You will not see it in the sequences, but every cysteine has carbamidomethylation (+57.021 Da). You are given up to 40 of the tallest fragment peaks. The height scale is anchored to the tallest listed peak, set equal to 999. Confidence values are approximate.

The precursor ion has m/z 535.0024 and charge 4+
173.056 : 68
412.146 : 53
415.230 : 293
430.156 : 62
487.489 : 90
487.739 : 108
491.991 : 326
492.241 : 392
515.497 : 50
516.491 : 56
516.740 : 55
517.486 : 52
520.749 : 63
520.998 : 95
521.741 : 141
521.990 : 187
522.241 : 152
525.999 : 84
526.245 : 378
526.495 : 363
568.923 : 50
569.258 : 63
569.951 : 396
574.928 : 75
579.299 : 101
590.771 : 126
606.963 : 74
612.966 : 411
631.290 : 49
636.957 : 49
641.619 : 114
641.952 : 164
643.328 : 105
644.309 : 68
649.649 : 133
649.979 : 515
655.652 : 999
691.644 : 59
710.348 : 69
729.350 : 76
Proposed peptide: GDQELHGDQTRIQEDPNGK - 0.90
Modifications: none | Calculated monoisotopic mass: 2135.9832 Da | Backbone bonds with an ion: 8 of 18 | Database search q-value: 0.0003 | From protein: Cell adhesion molecule 3 (Cadm3, Q99N28) | Position in protein: 166-184 | Precursor neutral mass: 2135.980 Da | Order taken from the database: L5-H6, G7-D8, T10-D15, P16-K19
Peak identities: 173.06 (b(2)) | 412.15 (b(4)-H2O) | 415.23 (y(4)) | 430.16 (b(4)) | 491.99 (y(17)++++) | 492.24 (y(17)++++ isotope) | 520.75 (y(18)++++) | 521.00 (y(18)++++ isotope) | 569.95 (y(15)+++) | 574.93 (b(15)+++) | 579.30 (y(10)++) | 612.97 (y(16)+++) | 643.33 (y(11)++) | 655.65 (y(17)+++) | 729.35 (y(13)++)

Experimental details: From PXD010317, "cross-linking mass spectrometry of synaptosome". Source species: Mus musculus. Sample details: run type: fraction series; strain: C57BL/6; material: hippocampus; extract: synaptosome fraction; treatment: DSSO cross-linking; fraction: SCX fraction 17. The proteins were cleaved with trypsin. Instrument: LTQ Orbitrap Elite (fragmentation by CID).